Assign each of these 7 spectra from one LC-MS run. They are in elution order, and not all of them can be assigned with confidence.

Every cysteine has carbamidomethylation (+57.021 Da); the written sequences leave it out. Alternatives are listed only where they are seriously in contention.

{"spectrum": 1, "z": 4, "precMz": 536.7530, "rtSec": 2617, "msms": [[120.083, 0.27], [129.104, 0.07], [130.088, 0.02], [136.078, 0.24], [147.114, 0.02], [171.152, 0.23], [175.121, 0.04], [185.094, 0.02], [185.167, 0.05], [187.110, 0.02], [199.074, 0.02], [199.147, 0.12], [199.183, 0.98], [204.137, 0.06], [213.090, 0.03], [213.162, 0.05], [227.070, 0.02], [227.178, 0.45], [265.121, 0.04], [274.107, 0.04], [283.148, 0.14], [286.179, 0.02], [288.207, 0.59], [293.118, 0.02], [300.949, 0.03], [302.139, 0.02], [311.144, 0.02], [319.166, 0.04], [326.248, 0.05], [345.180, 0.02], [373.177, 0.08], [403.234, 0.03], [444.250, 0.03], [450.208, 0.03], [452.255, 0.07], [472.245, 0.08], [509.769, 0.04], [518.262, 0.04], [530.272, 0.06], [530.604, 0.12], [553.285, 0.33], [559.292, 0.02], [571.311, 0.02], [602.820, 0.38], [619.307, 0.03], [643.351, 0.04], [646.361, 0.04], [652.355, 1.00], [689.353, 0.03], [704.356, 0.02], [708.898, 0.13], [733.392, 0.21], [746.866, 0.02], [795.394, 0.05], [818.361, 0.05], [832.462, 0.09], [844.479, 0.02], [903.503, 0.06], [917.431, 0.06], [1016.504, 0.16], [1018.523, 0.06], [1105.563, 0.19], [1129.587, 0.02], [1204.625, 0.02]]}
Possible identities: {"FYEDPDTGIKYDHLMN(deam)GK": "90%"}
Fragment assignments: [(147.114, "y1+"), (204.137, "y2+"), (319.166, "y3+"), (450.208, "y4+"), (689.353, "y12++"), (746.866, "y13++"), (795.394, "y14++"), (530.604, "y14+++"), (917.431, "y16++"), (311.144, "b2+"), (129.104, "y1-H2O+"), (130.088, "y1-NH3+"), (187.110, "y2-NH3+"), (302.139, "y3-NH3+"), (283.148, "a2+"), (120.083, "F immonium"), (136.078, "Y immonium")]

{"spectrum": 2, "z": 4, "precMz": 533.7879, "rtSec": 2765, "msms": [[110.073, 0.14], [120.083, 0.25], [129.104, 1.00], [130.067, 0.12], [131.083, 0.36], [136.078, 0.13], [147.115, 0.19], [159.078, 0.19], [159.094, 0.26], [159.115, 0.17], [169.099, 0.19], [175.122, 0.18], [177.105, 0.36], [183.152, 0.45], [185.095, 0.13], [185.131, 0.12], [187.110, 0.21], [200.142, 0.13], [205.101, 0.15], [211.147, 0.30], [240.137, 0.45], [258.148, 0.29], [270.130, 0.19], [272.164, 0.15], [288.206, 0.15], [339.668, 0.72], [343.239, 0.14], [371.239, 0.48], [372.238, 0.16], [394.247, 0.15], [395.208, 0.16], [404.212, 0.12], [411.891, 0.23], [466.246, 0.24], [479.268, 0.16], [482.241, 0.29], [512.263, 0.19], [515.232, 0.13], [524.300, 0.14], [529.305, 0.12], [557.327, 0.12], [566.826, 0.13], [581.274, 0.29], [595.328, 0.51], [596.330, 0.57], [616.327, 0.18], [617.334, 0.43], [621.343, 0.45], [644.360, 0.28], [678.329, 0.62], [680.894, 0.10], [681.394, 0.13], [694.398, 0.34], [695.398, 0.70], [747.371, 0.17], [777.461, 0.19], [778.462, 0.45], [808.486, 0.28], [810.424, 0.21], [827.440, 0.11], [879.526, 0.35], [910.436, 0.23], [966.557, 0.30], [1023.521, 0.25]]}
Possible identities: {"VKEATPSNAPILYMHGAFGK isolated at M+1": "90%"}
Fragment assignments: [(147.115, "y1+"), (479.268, "y5+"), (240.137, "y5++"), (616.327, "y6+"), (747.371, "y7+"), (910.436, "y8+"), (1023.521, "y9+"), (512.263, "y9++"), (617.334, "y11++"), (411.891, "y11+++"), (529.305, "b5+"), (827.440, "b8+"), (129.104, "y1-H2O+"), (187.110, "y2-NH3+"), (211.147, "b2-NH3+"), (110.073, "H immonium"), (120.083, "F immonium"), (136.078, "Y immonium")]

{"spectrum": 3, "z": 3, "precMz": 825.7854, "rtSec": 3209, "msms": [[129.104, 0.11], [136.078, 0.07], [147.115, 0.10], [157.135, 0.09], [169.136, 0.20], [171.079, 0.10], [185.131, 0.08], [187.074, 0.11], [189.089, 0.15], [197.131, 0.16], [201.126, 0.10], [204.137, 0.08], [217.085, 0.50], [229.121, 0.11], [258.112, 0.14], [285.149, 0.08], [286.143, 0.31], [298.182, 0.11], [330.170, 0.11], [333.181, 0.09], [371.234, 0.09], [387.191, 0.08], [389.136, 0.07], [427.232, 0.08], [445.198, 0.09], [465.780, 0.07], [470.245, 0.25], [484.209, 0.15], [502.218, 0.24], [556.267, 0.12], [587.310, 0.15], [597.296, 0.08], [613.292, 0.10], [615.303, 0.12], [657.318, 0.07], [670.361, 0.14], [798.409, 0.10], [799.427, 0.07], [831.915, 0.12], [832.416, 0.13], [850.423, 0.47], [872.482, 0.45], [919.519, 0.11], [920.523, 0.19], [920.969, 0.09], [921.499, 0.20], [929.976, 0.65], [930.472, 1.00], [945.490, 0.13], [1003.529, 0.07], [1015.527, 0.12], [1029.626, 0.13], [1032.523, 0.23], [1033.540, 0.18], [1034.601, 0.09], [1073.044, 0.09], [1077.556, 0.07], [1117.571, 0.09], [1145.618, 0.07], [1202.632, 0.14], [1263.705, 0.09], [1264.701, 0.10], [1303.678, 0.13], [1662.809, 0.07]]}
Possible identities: {"KLVAQGVYAVAEGANMPSDLEAIK isolated at M+1": "80%"}
Fragment assignments: [(147.115, "y1+"), (872.482, "y8+"), (1003.529, "y9+"), (1117.571, "y10+"), (465.780, "b9++"), (1029.626, "b10+"), (129.104, "y1-H2O+"), (930.472, "y18-H2O++"), (258.112, "internal-AEG"), (445.198, "internal-SDLE"), (613.292, "internal-PSDLEA"), (136.078, "Y immonium")]

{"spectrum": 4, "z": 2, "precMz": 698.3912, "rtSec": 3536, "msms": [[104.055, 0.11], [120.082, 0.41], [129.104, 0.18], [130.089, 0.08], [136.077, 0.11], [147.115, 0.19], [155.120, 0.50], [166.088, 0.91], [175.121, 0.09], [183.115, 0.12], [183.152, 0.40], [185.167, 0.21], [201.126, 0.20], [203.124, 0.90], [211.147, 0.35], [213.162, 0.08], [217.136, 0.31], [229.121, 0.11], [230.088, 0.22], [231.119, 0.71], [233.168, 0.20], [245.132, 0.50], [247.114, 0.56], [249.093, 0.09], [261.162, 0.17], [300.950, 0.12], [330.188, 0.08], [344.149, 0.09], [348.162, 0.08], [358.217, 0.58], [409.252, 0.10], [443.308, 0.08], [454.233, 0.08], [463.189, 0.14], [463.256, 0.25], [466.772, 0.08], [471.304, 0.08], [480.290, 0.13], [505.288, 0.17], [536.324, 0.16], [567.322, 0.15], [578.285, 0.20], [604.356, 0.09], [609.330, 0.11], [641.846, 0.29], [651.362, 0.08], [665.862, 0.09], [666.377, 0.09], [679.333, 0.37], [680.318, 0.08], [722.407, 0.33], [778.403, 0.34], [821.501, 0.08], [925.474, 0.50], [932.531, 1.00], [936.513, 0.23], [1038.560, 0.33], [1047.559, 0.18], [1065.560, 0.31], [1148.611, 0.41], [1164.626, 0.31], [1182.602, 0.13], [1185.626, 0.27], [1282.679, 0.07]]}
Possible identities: {"IPFLFVTN(deam)NTTK": "95%"}
Fragment assignments: [(147.115, "y1+"), (463.256, "y4+"), (578.285, "y5+"), (679.333, "y6+"), (778.403, "y7+"), (925.474, "y8+"), (1038.560, "y9+"), (1185.626, "y10+"), (1282.679, "y11+"), (641.846, "y11++"), (211.147, "b2+"), (358.217, "b3+"), (471.304, "b4+"), (1047.559, "b9+"), (1148.611, "b10+"), (129.104, "y1-H2O+"), (130.089, "y1-NH3+"), (454.233, "y8-H2O++"), (183.152, "a2+"), (443.308, "a4+"), (505.288, "internal-PFLF"), (604.356, "internal-PFLFV"), (120.082, "F immonium")]

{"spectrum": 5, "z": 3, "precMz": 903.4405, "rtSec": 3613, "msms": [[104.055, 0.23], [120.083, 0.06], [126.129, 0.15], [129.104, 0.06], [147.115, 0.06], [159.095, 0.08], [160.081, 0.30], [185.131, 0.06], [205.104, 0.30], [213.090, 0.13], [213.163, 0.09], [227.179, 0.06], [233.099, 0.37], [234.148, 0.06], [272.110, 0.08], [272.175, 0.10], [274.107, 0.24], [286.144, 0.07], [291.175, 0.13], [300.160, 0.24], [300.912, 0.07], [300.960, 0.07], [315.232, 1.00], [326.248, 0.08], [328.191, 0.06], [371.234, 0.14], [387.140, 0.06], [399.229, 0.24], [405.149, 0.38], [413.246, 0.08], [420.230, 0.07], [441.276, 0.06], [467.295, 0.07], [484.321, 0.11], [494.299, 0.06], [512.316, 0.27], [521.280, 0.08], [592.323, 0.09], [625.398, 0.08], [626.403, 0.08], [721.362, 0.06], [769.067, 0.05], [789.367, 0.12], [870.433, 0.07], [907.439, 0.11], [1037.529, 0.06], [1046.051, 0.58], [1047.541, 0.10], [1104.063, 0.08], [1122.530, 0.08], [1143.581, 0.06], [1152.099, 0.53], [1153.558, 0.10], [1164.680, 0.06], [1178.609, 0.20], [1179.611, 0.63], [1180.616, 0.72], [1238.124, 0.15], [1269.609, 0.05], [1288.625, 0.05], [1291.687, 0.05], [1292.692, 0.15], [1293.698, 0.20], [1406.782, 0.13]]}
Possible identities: {"MTGDPDPLVRDQLFSQWEATWSK isolated at M+1": "99%"}
Fragment assignments: [(147.115, "y1+"), (234.148, "y2+"), (420.230, "y3+"), (521.280, "y4+"), (721.362, "y6+"), (907.439, "y7+"), (1122.530, "y9+"), (1269.609, "y10+"), (1046.051, "y17++"), (1152.099, "y19++"), (1238.124, "y21++"), (233.099, "b2+"), (405.149, "b4+"), (129.104, "y1-H2O+"), (1037.529, "y17-NH3++"), (1143.581, "y19-NH3++"), (272.110, "b3-H2O+"), (387.140, "b4-H2O+"), (205.104, "a2+"), (274.107, "internal-TGD"), (104.055, "M immonium"), (120.083, "F immonium"), (159.095, "W immonium")]

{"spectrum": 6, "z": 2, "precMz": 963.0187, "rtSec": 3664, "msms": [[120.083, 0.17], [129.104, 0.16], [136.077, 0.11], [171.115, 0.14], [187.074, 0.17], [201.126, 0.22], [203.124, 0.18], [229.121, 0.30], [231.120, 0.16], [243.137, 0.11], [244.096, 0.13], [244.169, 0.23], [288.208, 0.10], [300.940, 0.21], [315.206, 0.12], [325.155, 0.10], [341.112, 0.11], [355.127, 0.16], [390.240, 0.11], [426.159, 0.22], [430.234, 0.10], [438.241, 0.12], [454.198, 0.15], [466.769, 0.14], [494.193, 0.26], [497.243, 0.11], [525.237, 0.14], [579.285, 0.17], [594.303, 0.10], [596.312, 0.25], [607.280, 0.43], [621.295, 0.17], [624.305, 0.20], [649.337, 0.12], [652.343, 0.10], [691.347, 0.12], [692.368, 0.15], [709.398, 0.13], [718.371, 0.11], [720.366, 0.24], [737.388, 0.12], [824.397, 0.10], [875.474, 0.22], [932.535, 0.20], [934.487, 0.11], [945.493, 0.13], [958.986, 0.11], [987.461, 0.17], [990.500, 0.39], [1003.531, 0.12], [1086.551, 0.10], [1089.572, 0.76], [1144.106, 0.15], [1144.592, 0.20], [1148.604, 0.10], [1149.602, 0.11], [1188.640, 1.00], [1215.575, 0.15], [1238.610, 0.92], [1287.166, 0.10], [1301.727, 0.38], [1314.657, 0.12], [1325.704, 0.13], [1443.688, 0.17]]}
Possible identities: {"VAEN(-nh3)NLIVVDALNFDAPK": "40%", "VAENN(-nh3)LIVVDALNFDAPK": "35%"}
Positional isomers that this scan does not fully resolve.
Fragment assignments (top candidate): [(244.169, "y2+"), (315.206, "y3+"), (430.234, "y4+"), (691.347, "y6+"), (875.474, "y8+"), (990.500, "y9+"), (1089.572, "y10+"), (1188.640, "y11+"), (1301.727, "y12+"), (171.115, "b2+"), (624.305, "b6+"), (737.388, "b7+"), (129.104, "y1-H2O+"), (494.193, "b5-NH3+"), (607.280, "b6-NH3+"), (720.366, "b7-NH3+"), (596.312, "a6+"), (709.398, "a7+"), (325.155, "internal-N(-nh3)NL"), (341.112, "internal-EN(-nh3)N"), (438.241, "internal-N(-nh3)NLI"), (454.198, "internal-EN(-nh3)NL"), (120.083, "F immonium")]

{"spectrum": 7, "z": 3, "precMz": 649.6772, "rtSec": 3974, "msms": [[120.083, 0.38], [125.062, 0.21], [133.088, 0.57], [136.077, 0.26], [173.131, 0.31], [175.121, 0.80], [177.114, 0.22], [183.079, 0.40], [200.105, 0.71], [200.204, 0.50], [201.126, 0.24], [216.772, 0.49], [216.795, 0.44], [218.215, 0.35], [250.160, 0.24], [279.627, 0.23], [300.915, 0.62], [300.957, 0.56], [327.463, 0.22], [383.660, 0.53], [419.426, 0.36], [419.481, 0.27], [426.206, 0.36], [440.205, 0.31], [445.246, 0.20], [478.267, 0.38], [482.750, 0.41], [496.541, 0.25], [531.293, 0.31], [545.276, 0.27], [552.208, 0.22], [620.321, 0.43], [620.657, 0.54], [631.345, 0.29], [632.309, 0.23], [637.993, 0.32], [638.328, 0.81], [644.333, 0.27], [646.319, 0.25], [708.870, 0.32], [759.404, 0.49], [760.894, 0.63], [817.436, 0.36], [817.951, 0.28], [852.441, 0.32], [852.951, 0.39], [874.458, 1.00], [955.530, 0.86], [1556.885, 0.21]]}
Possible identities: {"AQNLATELLPVIDNLER plus a calcium ion in place of two protons (+37.947 Da), site not determined": "90%"}
Fragment assignments: [(175.121, "y1+"), (531.293, "y4+"), (646.319, "y5+"), (759.404, "y6+"), (955.530, "y8+"), (478.267, "y8++"), (760.894, "y13++"), (817.436, "y14++"), (874.458, "y15++"), (200.105, "b2+"), (183.079, "b2-NH3+")]

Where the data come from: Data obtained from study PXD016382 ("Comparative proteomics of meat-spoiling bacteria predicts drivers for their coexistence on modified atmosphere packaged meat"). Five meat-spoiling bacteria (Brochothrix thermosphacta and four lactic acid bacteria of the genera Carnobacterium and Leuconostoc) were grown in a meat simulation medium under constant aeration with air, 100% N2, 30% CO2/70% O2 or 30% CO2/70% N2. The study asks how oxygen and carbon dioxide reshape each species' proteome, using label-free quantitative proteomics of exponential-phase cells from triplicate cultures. Digestion enzyme: trypsin. How were the spectra acquired? On Q Exactive HF-X, using HCD.